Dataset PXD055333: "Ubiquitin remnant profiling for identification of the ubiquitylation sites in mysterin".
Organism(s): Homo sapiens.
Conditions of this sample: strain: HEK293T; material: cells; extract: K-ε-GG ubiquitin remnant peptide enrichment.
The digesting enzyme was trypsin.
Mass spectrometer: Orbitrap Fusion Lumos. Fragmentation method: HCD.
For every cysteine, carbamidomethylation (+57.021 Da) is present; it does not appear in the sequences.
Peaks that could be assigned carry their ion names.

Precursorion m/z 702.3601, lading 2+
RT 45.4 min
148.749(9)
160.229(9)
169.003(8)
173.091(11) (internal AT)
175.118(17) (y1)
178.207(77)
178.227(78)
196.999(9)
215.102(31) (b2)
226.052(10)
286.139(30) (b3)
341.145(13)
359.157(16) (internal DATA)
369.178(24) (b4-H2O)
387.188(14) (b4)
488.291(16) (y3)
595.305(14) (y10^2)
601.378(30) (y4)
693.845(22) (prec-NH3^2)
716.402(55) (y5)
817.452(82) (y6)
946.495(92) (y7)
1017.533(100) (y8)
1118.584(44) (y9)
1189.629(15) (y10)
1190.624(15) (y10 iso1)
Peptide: VDATAETDLAK(gg)R
Confidence in the match: 0.99
Not ruled out: none in contention
Modifications: a diglycine remnant of ubiquitin on K11
Molecular formula: C57H98N18O23
Calculated monoisotopic mass: 1402.7052 Da
Precursor error: +0.3 ppm
Explained intensity: 75%
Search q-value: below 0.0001
From protein: Protein disulfide-isomerase A4 (PDIA4, P13667)